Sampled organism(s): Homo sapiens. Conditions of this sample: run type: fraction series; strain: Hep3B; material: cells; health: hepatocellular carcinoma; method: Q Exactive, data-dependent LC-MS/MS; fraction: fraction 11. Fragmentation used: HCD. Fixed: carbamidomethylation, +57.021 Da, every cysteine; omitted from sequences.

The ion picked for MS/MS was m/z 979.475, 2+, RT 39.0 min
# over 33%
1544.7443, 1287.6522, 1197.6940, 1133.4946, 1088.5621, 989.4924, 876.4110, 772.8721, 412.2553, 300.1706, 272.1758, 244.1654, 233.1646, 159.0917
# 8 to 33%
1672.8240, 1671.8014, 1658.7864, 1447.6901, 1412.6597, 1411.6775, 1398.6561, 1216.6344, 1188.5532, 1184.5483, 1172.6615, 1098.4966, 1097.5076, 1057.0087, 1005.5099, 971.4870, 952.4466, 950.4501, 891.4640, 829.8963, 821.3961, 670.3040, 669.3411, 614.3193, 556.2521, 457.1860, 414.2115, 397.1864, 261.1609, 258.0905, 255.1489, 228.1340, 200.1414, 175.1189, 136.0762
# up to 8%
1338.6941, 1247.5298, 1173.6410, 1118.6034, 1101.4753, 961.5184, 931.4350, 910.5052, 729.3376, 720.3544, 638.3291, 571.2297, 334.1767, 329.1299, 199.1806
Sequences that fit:
  WINPCAQVIFDSDPAPK (0.99)
Modified residues: only the fixed ones
Molecular formula: C89H132N22O26S
Calculated monoisotopic mass: 1956.9404 Da
Taxon: Homo sapiens
What each peak is: 244.1654 is y2, 412.2553 is y4, 614.3193 is y6, 729.3376 is y7, 876.4110 is y8, 989.4924 is y9, 1088.5621 is y10, 1287.6522 is y12, 1447.6901 is y13, 1544.7443 is y14, 772.8721 is y14^2+, 1658.7864 is y15, 829.8963 is y15^2+, 300.1706 is b2, 414.2115 is b3, 971.4870 is y9-H2O, 397.1864 is b3-NH3, 272.1758 is a2, 200.1414 is int(IN-CO), 228.1340 is int(IN), 233.1646 is int(IF-CO), 258.0905 is int(PC), 261.1609 is int(IF), 329.1299 is int(PCA), 457.1860 is int(PCAQ), 556.2521 is int(PCAQV), 669.3411 is int(PCAQVI), 159.0917 is immonium W